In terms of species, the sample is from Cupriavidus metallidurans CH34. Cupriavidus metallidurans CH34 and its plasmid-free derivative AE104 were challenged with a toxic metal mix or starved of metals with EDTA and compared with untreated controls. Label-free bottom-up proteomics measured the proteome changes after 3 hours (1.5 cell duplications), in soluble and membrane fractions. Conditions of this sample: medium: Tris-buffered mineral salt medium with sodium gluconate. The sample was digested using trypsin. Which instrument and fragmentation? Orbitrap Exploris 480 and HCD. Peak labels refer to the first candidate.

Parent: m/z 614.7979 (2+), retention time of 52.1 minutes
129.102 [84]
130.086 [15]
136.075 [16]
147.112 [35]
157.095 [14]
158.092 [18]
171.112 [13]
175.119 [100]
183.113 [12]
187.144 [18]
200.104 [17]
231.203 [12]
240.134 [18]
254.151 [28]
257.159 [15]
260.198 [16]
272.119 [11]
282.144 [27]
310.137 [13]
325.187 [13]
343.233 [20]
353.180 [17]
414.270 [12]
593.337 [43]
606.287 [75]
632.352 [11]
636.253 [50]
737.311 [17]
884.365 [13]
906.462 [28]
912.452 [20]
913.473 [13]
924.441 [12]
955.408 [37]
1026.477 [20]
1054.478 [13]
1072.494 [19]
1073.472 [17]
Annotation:
y1 175.12
y5 593.34
y8 912.45
y9 1072.49
b5 636.25
b6 737.31
b7 884.37
b8 955.41
b9 1054.48
y1-NH3 158.09
y2-NH3 257.16
a9 1026.48
p-NH3++ 606.29
internal AV 171.11
First choice: RC[Carbamidomethyl]GFDTFAVR
Assignment confidence: 99%
Bonds covered: 7 of 9
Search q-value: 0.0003
Protein match: DUF934 domain-containing protein (Rmet_2815, Q1LJI8)
Protein positions: 139-148
Order not fixed by the main ion series: G3-D5